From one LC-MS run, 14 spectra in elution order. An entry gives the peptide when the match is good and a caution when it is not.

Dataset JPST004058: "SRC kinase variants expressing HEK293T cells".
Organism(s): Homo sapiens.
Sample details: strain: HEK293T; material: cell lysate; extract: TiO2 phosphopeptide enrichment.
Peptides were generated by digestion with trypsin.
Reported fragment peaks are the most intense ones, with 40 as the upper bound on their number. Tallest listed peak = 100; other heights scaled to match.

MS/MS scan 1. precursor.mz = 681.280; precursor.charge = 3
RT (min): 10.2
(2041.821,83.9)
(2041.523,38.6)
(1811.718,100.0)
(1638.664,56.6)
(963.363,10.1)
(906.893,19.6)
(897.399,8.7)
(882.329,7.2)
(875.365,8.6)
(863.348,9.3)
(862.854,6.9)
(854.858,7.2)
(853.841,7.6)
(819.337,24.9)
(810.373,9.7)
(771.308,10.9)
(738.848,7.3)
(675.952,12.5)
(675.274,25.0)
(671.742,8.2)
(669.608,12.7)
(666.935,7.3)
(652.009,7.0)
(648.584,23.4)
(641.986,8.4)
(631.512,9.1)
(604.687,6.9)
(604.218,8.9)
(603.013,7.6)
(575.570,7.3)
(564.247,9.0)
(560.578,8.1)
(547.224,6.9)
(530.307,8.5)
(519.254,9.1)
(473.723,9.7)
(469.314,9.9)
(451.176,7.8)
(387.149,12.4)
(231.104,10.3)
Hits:
* TESSPSEASQHSM[Oxidation]QS[Phospho]PQK - 55%
* something unlisted - 45%
Identified fragments:
ion	m/z
y16	1811.718
parent	2041.821
parent-H2O 3+	675.274
y14 2+	819.337
b4-H2O	387.149
b8-H2O	771.308
y15 2+ isotope	863.348
y7 2+	451.176
y15-H2O 2+	853.841
y15 3+	575.570
y15 2+	862.854

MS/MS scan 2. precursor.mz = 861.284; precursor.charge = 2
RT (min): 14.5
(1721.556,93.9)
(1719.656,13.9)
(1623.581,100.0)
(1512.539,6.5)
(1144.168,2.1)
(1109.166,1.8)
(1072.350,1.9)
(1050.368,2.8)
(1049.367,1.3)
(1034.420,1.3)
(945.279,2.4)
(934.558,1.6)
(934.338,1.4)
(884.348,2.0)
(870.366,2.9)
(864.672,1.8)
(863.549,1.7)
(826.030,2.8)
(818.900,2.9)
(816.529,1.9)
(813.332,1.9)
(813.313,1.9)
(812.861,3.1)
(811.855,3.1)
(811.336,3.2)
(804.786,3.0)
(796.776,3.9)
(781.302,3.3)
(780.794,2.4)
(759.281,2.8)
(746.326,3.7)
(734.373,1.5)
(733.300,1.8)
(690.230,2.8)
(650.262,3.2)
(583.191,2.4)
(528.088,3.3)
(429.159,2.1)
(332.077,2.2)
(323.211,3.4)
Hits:
* [Acetyl]-S[Phospho]NGYEDHM[Oxidation]AEDC[Carbamidomethyl]R - 85%
* something unlisted - 15%
Identified fragments:
ion	m/z
parent	1721.556
y12	1512.539
y5	650.262
b6-H3PO4	690.230
y7	934.338
y8	1049.367

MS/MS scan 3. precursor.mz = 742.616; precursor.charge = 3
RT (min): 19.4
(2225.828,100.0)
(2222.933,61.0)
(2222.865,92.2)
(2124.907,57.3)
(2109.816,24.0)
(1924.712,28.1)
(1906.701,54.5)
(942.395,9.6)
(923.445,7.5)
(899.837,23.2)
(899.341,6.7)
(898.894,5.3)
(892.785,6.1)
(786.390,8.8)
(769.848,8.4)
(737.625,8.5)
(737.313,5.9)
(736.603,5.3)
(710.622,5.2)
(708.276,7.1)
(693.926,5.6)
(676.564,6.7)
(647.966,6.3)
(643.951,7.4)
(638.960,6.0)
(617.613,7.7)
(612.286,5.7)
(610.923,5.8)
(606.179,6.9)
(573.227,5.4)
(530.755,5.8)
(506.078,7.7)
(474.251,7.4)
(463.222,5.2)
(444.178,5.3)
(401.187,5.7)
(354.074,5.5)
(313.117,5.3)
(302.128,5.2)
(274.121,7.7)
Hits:
* DWQSY[Phospho]Y[Phospho]YHHPQDRDR - 65%
* DWQS[Phospho]Y[Phospho]YYHHPQDRDR - 10%
* DWQS[Phospho]YY[Phospho]YHHPQDRDR - 10%
* something unlisted - 15%
Positional isomers that this scan does not fully resolve.
Identified fragments (top candidate):
ion	m/z
parent	2225.828
y13-H2O	1906.701
y13	1924.712
y6	786.390
a2	274.121
y7	923.445
y8 2+	530.755
y9 2+	612.286
parent-H2O 3+	736.603

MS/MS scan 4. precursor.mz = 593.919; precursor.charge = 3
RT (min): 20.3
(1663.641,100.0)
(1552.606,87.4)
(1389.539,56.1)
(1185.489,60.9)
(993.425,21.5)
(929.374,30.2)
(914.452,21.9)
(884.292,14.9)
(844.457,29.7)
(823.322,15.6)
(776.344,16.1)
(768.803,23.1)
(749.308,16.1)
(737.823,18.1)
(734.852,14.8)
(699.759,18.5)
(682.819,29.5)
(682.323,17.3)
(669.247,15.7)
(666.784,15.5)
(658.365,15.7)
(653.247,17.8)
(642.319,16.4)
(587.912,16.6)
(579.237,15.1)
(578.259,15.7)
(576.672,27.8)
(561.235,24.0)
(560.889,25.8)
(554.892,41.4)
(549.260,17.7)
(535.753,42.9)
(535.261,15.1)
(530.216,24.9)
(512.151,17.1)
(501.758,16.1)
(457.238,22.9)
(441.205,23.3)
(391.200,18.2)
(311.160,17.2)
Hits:
* VQYTETEPYHNY[Phospho]R - 85%
* something unlisted - 15%
Identified fragments:
ion	m/z
y12-NH3	1663.641
y11	1552.606
y10	1389.539
y6	929.374
y12 3+	560.889
b3	391.200
parent-H2O 3+	587.912
y4	669.247

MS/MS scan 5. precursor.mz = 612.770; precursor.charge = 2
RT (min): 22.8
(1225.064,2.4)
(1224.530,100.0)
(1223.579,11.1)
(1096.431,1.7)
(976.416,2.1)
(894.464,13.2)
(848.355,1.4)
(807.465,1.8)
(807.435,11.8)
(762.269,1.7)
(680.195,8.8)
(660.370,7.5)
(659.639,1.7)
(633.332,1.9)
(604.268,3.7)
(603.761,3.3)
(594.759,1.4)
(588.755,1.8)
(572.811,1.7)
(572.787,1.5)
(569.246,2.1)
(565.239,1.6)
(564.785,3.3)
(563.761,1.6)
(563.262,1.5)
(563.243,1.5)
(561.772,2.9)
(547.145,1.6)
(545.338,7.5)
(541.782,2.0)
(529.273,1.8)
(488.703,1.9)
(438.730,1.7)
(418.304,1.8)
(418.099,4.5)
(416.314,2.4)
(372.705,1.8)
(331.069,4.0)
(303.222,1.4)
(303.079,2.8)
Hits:
* SY[Phospho]SFDEIRK - 95%
Identified fragments:
ion	m/z
parent	1224.530
y7	894.464
y6	807.435
b5	680.195
y4	545.338
y5	660.370
b3	418.099
b2	331.069
parent-H2O 2+ isotope	604.268
parent-H2O 2+	603.761
y8 2+	569.246
y7-H2O 2+	438.730

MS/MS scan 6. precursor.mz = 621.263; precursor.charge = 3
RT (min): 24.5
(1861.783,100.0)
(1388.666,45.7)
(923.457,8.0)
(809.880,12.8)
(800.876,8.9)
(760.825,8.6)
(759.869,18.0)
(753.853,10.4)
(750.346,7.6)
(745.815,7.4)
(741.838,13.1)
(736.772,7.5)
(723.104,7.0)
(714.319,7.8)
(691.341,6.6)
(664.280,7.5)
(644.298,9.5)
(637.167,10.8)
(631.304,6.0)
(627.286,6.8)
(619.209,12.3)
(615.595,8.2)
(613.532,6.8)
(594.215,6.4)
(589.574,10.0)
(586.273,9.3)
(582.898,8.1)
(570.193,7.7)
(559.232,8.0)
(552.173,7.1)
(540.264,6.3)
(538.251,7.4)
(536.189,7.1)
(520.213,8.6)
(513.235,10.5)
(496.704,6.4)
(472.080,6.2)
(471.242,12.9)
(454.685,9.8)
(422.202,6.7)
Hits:
* YTEFYHVPT[Phospho]HSDASK - 35%
* Y[Phospho]TEFYHVPTHSDASK - 30%
* YT[Phospho]EFYHVPTHSDASK - 10%
* YTEFY[Phospho]HVPTHSDASK - 5%
* something unlisted - 20%
Positional isomers that this scan does not fully resolve.
Identified fragments (top candidate):
ion	m/z
parent	1861.783
y6	644.298
y14-H3PO4 2+	800.876
parent-NH3 3+	615.595
y9-H3PO4	923.457
y13-H3PO4 2+	750.346

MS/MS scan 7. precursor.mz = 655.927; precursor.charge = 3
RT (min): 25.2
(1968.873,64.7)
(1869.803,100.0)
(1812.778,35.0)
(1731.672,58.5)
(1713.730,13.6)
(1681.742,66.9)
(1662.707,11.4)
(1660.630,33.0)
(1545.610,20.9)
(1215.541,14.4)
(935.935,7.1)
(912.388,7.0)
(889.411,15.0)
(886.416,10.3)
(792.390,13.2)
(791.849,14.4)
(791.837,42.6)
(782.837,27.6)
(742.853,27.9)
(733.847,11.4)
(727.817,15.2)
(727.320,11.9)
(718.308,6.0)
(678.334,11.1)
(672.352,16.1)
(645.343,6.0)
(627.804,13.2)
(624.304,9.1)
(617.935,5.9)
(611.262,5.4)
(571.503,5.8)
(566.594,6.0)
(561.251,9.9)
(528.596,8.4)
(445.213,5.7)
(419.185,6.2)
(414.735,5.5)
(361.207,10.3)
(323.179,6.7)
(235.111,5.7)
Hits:
* AYADSY[Phospho]YYEDGGMKPR - 75%
* something unlisted - 25%
Identified fragments:
ion	m/z
y14	1731.672
y13	1660.630
y12	1545.610
y8	889.411
y10	1215.541
y6 2+	323.179
y6	645.343
b2	235.111
y8 2+	445.213

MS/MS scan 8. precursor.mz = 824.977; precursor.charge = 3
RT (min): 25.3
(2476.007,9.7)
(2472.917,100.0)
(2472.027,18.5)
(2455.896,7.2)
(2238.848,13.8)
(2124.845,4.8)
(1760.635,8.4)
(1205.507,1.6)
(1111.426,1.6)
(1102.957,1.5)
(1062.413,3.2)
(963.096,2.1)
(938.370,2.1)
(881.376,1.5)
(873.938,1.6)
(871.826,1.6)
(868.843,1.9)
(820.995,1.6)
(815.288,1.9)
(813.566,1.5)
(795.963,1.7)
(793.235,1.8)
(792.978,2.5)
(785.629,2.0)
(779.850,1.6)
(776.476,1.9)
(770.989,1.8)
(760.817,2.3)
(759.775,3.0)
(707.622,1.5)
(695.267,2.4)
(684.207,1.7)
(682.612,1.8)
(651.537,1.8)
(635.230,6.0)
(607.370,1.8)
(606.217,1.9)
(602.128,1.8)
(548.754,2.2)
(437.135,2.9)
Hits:
* SM[Oxidation]DSYLNQSYGMDNHS[Phospho]GGGGGSR - 35%
* SM[Oxidation]DSYLNQSYGMDNHSGGGGGS[Phospho]R - 30%
* SM[Oxidation]DSYLNQSY[Phospho]GMDNHSGGGGGSR - 25%
Positional isomers that this scan does not fully resolve.
Identified fragments (top candidate):
ion	m/z
parent	2472.917
y21	2238.848
y17	1760.635
y20 2+	1062.413
y15 2+	759.775
b4	437.135
b6-H2O	695.267
y16-NH3 2+	815.288
y12 2+	606.217
y22 3+	795.963
b15-NH3 2+	871.826
y21-NH3 2+	1111.426

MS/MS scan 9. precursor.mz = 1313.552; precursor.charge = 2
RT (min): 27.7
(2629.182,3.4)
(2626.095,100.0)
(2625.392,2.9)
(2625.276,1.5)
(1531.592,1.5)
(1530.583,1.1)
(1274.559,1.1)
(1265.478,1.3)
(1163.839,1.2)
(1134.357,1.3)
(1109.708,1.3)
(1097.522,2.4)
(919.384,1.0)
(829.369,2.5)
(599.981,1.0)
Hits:
* GTEAGQVGEPGIPTGEAGPSC[Carbamidomethyl]SS[Phospho]ASDK - 15%
* GTEAGQVGEPGIPTGEAGPSC[Carbamidomethyl]SSAS[Phospho]DK - 15%
* GTEAGQVGEPGIPTGEAGPSC[Carbamidomethyl]S[Phospho]SASDK - 15%
* GTEAGQVGEPGIPTGEAGPS[Phospho]C[Carbamidomethyl]SSASDK - 15%
* something unlisted - 40%
Positional isomers that this scan does not fully resolve.
Identified fragments (top candidate):
ion	m/z
parent	2626.095
b9	829.369
y15 isotope	1531.592
y15	1530.583

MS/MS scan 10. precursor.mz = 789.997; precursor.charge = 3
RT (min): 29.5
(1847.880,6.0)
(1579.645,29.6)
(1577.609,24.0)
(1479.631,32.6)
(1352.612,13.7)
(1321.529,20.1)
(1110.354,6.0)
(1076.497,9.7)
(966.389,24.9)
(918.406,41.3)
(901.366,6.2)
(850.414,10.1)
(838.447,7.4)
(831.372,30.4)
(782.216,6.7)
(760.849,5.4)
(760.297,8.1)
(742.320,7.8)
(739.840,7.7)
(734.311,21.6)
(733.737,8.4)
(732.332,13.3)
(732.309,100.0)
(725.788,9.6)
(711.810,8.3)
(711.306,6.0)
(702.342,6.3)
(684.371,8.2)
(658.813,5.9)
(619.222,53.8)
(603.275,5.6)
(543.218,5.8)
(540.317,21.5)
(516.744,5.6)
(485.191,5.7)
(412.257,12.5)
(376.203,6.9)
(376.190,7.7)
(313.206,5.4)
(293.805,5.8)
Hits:
* VLQAQGSS[Phospho]DPEEESVLY[Phospho]SNR - 80%
* VLQAQGS[Phospho]SDPEEESVLY[Phospho]SNR - 20%
Positional isomers that this scan does not fully resolve.
Identified fragments (top candidate):
ion	m/z
y5	732.309
y4	619.222
y7	918.406
y6	831.372
b9	966.389
b5	540.317
b12	1321.529
b13-H3PO4	1352.612
b4	412.257
b7	684.371
y3	376.190
y7-NH3	901.366
internal SVLY[Phospho]	543.218
internal PEEE	485.191

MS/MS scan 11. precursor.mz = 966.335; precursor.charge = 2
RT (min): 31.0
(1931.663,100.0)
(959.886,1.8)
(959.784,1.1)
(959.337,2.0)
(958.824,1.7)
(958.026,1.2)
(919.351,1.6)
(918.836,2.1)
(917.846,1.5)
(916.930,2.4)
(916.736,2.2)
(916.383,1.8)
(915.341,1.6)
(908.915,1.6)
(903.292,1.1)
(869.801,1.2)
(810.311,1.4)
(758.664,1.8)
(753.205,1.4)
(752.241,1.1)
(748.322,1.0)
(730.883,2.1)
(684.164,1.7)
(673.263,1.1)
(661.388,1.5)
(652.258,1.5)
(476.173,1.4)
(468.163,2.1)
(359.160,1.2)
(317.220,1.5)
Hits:
* KDDY[Phospho]EY[Phospho]C[Carbamidomethyl]MSEYLR - 20%
* KDDYEY[Phospho]C[Carbamidomethyl]MS[Phospho]EYLR - 10%
* KDDYEY[Phospho]C[Carbamidomethyl]MSEY[Phospho]LR - 10%
* KDDY[Phospho]EYC[Carbamidomethyl]MS[Phospho]EYLR - 5%
* something unlisted - 55%
Positional isomers that this scan does not fully resolve.
Identified fragments (top candidate):
ion	m/z
parent	1931.663
b3	359.160

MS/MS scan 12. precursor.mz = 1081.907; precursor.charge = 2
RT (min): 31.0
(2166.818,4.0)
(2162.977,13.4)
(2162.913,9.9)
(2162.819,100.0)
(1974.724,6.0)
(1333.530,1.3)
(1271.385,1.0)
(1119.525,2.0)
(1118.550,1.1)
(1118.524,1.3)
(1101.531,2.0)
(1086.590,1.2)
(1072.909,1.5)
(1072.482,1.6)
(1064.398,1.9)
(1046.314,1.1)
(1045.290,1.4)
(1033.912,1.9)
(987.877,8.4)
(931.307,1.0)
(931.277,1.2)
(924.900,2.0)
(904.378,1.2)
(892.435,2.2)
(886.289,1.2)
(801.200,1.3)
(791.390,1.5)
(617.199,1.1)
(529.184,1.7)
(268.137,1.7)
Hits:
* STPY[Phospho]SAY[Phospho]DPETYTGHWK - 85%
* something unlisted - 15%
Identified fragments:
ion	m/z
parent	2162.819
y15 2+	987.877
y15	1974.724
y7	892.435
y6	791.390
parent-H2O 2+	1072.909
b8	1045.290
y9	1118.524
b10	1271.385

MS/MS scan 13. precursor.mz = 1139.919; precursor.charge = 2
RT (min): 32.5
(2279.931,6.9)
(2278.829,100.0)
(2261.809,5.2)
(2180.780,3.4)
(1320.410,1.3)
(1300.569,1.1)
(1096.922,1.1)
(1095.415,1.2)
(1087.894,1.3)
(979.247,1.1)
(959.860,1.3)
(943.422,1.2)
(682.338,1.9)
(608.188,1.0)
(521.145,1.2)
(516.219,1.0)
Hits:
* C[Carbamidomethyl]AEC[Carbamidomethyl]SQY[Phospho]LDETC[Carbamidomethyl]TC[Carbamidomethyl]FVR - 85%
* something unlisted - 15%
Identified fragments:
ion	m/z
parent	2278.829
y5	682.338
y14 2+	959.860
y7	943.422
b4	521.145
y10	1300.569
b5	608.188

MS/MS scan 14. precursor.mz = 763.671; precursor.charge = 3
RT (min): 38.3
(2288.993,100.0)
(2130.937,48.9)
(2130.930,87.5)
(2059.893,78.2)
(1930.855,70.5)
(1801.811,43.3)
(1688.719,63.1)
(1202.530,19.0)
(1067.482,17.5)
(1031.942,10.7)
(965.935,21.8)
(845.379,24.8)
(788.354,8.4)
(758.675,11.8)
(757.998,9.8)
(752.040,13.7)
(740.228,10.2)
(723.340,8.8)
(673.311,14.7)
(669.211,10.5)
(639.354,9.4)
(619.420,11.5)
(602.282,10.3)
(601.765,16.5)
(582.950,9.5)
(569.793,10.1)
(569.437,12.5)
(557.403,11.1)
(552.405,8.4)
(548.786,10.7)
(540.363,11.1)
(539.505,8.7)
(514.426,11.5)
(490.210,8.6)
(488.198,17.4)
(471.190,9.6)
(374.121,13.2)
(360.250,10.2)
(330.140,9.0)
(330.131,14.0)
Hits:
* SAAEELDEEIPVSSHY[Phospho]FASK - 85%
* something unlisted - 15%
Identified fragments:
ion	m/z
parent	2288.993
y18	2130.930
y17	2059.893
y16	1930.855
y14	1688.719
y15	1801.811
y16 2+	965.935
y10	1202.530
b5	488.198
y10 2+	601.765
internal AEE	330.131
internal DEE	374.121
parent-NH3 3+	757.998